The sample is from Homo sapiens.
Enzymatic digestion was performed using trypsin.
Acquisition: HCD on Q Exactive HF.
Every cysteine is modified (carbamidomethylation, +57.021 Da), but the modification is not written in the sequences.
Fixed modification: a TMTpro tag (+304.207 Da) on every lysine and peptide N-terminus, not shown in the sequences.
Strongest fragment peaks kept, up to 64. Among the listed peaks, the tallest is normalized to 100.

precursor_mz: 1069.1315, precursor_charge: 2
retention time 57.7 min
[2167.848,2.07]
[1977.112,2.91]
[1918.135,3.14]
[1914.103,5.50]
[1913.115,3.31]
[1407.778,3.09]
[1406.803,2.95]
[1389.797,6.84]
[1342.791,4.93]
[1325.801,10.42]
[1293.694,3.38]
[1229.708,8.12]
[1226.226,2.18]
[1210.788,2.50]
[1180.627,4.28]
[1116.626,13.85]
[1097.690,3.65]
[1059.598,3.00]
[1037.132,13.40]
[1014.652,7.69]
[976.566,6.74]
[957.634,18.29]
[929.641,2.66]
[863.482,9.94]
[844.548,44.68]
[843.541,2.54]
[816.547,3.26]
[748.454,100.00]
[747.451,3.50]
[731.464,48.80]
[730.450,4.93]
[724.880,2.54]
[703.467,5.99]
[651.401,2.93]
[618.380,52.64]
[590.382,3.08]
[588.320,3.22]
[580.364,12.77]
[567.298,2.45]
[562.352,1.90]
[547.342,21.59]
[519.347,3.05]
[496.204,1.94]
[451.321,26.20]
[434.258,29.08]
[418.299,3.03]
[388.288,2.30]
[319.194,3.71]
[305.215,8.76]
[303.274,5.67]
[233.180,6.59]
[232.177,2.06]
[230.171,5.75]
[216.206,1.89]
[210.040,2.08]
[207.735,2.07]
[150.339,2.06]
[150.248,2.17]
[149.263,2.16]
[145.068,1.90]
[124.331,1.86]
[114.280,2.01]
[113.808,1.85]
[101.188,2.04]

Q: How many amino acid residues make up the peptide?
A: 14 residues.

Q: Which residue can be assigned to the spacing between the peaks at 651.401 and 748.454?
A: The separation is 97.053, consistent with proline (P) at residue mass 97.053.

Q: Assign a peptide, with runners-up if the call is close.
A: ELAILLGM(ox)LDPAEK [99%]

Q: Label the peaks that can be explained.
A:
tag ion	305.22
b1	434.26
y1	451.32
a2	519.35
b2	547.34
y2-18	562.35
y2	580.36
a3	590.38
b3	618.38
y3	651.40
a4	703.47
y4-18	730.45
b4	731.46
y4	748.45
a5	816.55
b5	844.55
y5	863.48
a6	929.64
b6	957.63
y6	976.57
b7	1014.65
precursor-64^2	1037.13
y7-64	1059.60
b8-64	1097.69
y8-64	1116.63
y8	1180.63
y9-64	1229.71
b10-64	1325.80
y10-64	1342.79
b10	1389.80
y10	1406.80

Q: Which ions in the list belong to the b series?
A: b1, b2, b3, b4, b5, b6, b7 and b10.

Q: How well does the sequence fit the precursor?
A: With a calculated m/z of 1069.1253, the error comes to +5.8 ppm.

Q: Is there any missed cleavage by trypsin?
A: The peptide contains none.